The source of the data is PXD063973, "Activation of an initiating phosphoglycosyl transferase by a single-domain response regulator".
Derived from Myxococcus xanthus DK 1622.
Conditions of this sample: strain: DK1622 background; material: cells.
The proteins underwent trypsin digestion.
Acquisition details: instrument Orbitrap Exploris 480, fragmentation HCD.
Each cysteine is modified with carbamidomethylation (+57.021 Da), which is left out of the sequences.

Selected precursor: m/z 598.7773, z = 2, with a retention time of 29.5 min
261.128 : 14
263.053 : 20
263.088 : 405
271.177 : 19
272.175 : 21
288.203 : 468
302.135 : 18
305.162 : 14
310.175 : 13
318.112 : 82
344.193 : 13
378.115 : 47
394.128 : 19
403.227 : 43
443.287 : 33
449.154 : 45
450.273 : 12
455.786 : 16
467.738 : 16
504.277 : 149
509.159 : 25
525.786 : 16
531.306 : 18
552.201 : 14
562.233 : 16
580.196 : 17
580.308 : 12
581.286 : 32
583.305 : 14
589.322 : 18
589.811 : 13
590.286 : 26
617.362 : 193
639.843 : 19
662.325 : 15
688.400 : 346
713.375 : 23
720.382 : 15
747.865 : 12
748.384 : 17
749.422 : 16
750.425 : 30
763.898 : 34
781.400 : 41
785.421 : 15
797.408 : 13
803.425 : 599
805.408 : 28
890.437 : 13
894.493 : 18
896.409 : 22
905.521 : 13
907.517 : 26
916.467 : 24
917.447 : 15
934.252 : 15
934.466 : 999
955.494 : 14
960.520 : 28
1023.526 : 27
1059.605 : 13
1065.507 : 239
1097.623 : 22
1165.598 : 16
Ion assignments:
y(2): 288.20
y(3): 403.23
y(4): 504.28
y(5): 617.36
y(6): 688.40
y(7): 803.43
y(8): 934.47
y(8)^2+: 467.74
y(9): 1065.51
b(2): 263.09
b(3): 394.13
b(4): 509.16
b(5): 580.20
y(2)-17: 271.18
y(7)-18: 785.42
y(8)-17: 917.45
a(5): 552.20
internal MDA: 318.11
internal MMD: 378.12
internal MMDA: 449.15
Sequence: MMMDALTDLR
Match confidence: confident
Modified residues: none
Theoretical neutral mass: 1195.5399 Da
Precursor error: +0.1 ppm
Cleavages seen: 8 of 9
Protein match: Response regulator/adenylate cyclase (MXAN_7396, Q1CVS0)
Protein positions: 385-394
Protein's organism: Myxococcus xanthus
Observed mass: 1195.540 Da
Order taken from the database: L9-R10